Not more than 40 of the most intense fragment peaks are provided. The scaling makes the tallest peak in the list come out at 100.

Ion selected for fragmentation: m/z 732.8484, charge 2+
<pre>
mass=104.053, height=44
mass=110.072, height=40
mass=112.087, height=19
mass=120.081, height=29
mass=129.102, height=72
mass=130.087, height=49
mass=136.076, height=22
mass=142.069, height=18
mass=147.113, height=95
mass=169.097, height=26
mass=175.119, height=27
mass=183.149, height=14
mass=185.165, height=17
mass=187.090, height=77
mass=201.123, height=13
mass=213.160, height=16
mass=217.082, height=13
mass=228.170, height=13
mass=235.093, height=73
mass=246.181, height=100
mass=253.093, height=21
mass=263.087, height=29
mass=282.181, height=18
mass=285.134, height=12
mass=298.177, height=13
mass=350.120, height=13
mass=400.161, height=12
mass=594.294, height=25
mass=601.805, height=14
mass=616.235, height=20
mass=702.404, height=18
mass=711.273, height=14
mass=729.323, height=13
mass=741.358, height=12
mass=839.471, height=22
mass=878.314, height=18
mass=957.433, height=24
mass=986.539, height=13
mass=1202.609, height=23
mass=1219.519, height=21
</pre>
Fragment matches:
ion	m/z
y1 +K	147.113
y2 +V	246.181
y6	702.404
y7 +H	839.471
y8 +F	986.539
y10 +SE	1202.609
y10++	601.805
b2 +MM	263.087
b3 +S	350.120
b7	878.314
b10 +LLD	1219.519
y1-H2O	129.102
y1-NH3	130.087
y2-H2O	228.170
a2	235.093
internal SE	217.082
internal HD	253.093
internal FH	285.134
internal FHD	400.161
immonium M	104.053
immonium H	110.072
immonium F	120.081
Potential peptides: {"MMSEFHDLLDVK": "very strong"}
Elemental formula: C64H101N15O20S2 | Calculated mass: 1463.6789 Da | Matched intensity: 66% | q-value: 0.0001 | From protein: Lamin-1 (lmn-1, Q21443) | Protein positions: 355-366 | Stretches of unproven order: L8-D10

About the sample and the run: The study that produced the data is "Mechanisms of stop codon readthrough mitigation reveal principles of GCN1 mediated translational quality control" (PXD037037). The study covers Caenorhabditis elegans and Homo sapiens. Digestion protease: trypsin. The instrument was Q Exactive HF, and the fragmentation method was HCD.